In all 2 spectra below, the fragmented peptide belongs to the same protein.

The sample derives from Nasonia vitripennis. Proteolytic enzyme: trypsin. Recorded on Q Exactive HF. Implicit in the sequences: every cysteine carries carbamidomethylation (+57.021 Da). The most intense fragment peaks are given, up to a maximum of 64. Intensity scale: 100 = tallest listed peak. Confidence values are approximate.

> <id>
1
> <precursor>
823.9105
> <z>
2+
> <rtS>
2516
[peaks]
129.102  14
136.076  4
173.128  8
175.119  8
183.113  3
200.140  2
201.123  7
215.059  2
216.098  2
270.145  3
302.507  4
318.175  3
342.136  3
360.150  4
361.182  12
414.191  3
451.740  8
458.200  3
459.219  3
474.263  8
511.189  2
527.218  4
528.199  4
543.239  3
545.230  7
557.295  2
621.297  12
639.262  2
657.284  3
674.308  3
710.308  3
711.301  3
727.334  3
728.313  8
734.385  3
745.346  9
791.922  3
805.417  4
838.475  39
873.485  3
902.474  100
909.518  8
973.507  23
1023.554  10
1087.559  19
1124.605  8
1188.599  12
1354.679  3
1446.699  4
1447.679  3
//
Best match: VTSGNTNAPAIM[Oxidation]IGER (prob. 0.99)
Peak identities: 175.119: y1 | 361.182: y3 | 474.263: y4 | 621.297: y5 | 734.385: y6 | 805.417: y7 | 902.474: y8 | 451.740: y8++ | 973.507: y9 | 1087.559: y10 | 1188.599: y11 | 1446.699: y14 | 201.123: b2 | 459.219: b5 | 674.308: b7 | 745.346: b8 | 838.475: y8-CH4SO | 909.518: y9-CH4SO | 1023.554: y10-CH4SO | 1124.605: y11-CH4SO | 183.113: b2-H2O | 270.145: b3-H2O | 543.239: b6-NH3 | 657.284: b7-NH3 | 727.334: b8-H2O | 728.313: b8-NH3 | 173.128: a2 | 216.098: int(NT) | 360.150: int(TSGN)

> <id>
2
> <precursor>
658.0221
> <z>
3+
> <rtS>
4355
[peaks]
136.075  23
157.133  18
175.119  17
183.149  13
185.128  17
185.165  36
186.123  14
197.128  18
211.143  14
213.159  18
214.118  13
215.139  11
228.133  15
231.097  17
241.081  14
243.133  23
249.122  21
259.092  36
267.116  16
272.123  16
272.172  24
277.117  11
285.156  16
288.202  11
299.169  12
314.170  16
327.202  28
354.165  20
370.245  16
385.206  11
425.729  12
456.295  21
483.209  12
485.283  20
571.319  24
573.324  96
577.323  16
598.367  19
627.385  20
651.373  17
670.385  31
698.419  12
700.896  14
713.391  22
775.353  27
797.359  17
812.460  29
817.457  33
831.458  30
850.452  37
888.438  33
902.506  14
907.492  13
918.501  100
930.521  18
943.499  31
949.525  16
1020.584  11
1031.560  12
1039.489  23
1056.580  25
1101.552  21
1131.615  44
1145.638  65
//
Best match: EELEAVGVPVVHDLPGVGR (prob. 0.99)
Peak identities: 175.119: y1 | 485.283: y5 | 598.367: y6 | 713.391: y7 | 850.452: y8 | 425.729: y8++ | 949.525: y9 | 1145.638: y11 | 573.324: y11++ | 651.373: y13++ | 700.896: y14++ | 259.092: b2 | 1031.560: y10-NH3 | 241.081: b2-H2O | 354.165: b3-H2O | 483.209: b4-H2O | 231.097: a2 | 214.118: int(GVG) | 228.133: int(AVG) | 314.170: int(LEA) | 327.202: int(AVGV)

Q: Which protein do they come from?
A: Glucose-methanol-choline oxidoreductase N-terminal domain-containing protein (A0A7M7G9C6).

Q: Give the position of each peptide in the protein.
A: EELEAVGVPVVHDLPGVGR (329-347), VTSGNTNAPAIMIGER (575-590).

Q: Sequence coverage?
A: 35 out of 601 residues (6%).